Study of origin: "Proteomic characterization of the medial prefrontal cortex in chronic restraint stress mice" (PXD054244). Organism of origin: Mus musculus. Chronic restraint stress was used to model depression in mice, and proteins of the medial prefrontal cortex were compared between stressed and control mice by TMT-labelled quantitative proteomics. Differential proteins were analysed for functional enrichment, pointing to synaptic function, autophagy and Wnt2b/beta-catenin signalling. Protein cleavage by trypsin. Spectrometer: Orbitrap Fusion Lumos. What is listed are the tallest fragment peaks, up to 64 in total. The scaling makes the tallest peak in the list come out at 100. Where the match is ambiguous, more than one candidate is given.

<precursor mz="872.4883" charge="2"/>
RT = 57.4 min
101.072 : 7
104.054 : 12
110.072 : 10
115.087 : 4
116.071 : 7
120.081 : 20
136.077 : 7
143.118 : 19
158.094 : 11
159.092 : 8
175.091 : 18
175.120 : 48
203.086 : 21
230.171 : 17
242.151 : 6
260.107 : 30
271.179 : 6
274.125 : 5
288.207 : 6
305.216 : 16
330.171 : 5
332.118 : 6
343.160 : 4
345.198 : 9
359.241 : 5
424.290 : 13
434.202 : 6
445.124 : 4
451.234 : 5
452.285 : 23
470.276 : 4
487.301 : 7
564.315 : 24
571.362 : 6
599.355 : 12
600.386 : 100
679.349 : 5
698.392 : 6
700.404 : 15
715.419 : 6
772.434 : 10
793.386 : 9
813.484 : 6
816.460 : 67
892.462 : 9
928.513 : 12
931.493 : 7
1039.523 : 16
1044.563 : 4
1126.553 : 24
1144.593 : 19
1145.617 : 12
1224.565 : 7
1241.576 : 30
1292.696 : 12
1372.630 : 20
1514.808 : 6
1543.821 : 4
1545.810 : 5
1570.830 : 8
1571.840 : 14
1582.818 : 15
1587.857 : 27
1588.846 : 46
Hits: {"[+304.2071]-FFTLDTDLQALR": "99%"}
Molecular formula: C74[13C]7H127N17[15N]2O23 | Monoisotopic mass: 1742.9528 Da | Mass error: +5.3 ppm | Share of listed intensity explained: 52% | Protein: Inactive phospholipase C-like protein 1 (Plcl1, Q3USB7) | Residues: 135-146 | Measured neutral mass: 1742.962 Da
Marked peaks: 600.386: y5+; 816.460: y7+; 175.120: y1+; 564.315: y10-H2O++; 452.285: b1+; 120.081: immonium F; 1144.593: b7+; 305.216: whole tag; 700.404: b3+; 424.290: a1+; 1292.696: y11+; 1145.617: y10+; 599.355: b2+; 928.513: b5+; 158.094: y1-NH3+; 931.493: y8+; 101.072: immonium Q; 487.301: y4+; 288.207: y2+; 271.179: y2-NH3+; 715.419: y6+; 242.151: LQ internal; 813.484: b4+; 571.362: a2+; 698.392: y6-NH3+; 359.241: y3+; 330.171: TLD internal; 470.276: y4-NH3+; 1044.563: y9+